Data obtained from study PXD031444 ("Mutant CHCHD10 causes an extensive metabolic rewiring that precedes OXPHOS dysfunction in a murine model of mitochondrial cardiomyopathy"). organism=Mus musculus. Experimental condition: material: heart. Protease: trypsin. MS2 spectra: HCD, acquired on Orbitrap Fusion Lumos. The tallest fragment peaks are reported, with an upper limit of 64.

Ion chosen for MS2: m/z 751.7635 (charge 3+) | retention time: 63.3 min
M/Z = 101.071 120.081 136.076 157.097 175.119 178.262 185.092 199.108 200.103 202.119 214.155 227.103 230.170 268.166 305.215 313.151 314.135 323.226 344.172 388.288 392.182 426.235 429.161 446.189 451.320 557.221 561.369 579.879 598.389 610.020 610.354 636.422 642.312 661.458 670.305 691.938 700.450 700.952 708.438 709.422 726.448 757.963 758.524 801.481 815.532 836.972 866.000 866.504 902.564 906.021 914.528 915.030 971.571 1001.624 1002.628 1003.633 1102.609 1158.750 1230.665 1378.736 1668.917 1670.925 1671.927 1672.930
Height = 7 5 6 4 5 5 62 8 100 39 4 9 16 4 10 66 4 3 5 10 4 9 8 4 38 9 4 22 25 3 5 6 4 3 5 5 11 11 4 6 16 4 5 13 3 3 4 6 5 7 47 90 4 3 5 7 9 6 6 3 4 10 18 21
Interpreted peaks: y1 +K(tmtpro) (451.32) | y2 +F (598.39) | y3 +Q (726.45) | y4 +K(tmtpro) (1158.75) | y4++ (579.88) | y5++ +I (636.42) | y6++ +Q (700.45) | y7++ +D (757.96) | y8++ +S (801.48) | y9++ +E (866.00) | y10++ +P (914.53) | b2 +(ac)-AA (185.09) | b3 +Q (313.15) | b4 +I (426.24) | y3-H2O (708.44) | y3-NH3 (709.42) | y6-NH3++ (691.94) | y10-NH3++ (906.02) | a2 (157.10) | internal-PE-CO (199.11) | internal-AQ (200.10) | internal-PE (227.10) | internal-PES (314.14) | internal-PESD (429.16) | internal-PESDQ (557.22) | internal-K(tmtpro)Q (561.37) | internal-PESDQI (670.31) | immonium Q (101.07) | immonium F (120.08) | tag ion (305.22) | y6++ 13C (700.95) | y9++ 13C (866.50) | y10++ 13C (915.03)
Hits:
- (ac)-AAQIPESDQIK(tmtpro)QFK(tmtpro) | 99%
Mods: acetylation on the N-terminus, a TMTpro tag on K11 and a TMTpro tag on K14
Elemental formula: C89[13C]14H167N21[15N]4O30
Intensity explained: 73%
Bond coverage: 12 of 13
Protein match: Mitochondrial import inner membrane translocase subunit Tim9 (Timm9, Q9WV98)
Protein's organism: Mus musculus
Observed mass: 2252.269 Da
Residues whose order the peaks leave open: A1-A2